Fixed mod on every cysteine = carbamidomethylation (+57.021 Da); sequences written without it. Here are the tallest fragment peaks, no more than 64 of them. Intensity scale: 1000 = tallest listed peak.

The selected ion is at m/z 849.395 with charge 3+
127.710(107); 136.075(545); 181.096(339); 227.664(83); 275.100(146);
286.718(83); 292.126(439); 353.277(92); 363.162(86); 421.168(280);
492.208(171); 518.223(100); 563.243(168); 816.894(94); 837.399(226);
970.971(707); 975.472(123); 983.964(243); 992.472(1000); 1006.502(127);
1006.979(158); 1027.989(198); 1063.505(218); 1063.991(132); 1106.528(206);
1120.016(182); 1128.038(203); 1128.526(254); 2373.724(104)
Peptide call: no confident match

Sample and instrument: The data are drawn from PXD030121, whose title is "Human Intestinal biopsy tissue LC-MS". The sample was taken from Homo sapiens. Recorded for this sample: material: colon biopsy tissue; clinical group: severe ulcerative colitis; treatment: none (no infliximab history). Digest: trypsin. Acquisition details: instrument Orbitrap Exploris 480, fragmentation HCD.